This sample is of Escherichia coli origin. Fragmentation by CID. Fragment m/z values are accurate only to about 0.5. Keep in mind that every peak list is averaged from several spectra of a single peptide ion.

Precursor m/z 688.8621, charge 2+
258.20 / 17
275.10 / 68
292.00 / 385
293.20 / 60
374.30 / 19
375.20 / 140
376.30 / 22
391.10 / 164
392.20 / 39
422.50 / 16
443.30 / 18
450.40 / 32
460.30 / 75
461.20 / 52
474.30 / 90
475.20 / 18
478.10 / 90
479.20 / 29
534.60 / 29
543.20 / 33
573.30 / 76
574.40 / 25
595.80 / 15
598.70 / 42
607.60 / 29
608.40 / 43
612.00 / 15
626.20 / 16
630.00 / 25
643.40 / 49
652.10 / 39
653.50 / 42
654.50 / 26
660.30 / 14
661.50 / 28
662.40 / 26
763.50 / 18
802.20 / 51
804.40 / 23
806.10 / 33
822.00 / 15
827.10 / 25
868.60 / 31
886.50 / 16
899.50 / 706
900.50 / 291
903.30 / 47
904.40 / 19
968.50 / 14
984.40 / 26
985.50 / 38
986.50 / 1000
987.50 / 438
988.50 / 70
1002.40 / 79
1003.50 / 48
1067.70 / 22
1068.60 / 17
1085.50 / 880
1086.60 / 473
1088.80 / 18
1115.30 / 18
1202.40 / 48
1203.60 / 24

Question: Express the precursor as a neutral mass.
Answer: M = (m/z − 1.00728) × 2 = 1375.710 Da.

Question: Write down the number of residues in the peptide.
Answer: Its length is 12 residues.

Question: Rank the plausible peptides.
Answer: YQVSPNDVVSIR
Match confidence: firm, 99%
Other possibilities: none

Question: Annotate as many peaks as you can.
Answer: 375.20 y3, 474.30 y4, 573.30 y5, 899.50 y8, 986.50 y9, 1085.50 y10, 543.20 y10^2, 292.00 b2, 391.10 b3, 478.10 b4, 804.40 b7, 903.30 b8, 1002.40 b9, 1202.40 b11, 275.10 b2-17, 984.40 b9-18, 985.50 b9-17, 376.30 y3 M+1, 392.20 b3 M+1, 475.20 y4 M+1, 479.20 b4 M+1, 574.40 y5 M+1, 900.50 y8 M+1, 904.40 b8 M+1, 987.50 y9 M+1, 1003.50 b9 M+1, 1086.60 y10 M+1, 1203.60 b11 M+1

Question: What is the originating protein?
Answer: Small ribosomal subunit protein uS4 (rpsD, P0A7V8), residues 135 to 146.

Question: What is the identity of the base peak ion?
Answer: m/z 986.50 is assigned as y9, that is, the last 9 residues (SPNDVVSIR), charge 1+.

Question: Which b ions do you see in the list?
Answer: b2, b3, b4, b7, b8, b9 and b11.

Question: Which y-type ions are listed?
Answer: y3, y4, y5, y8, y9 and y10.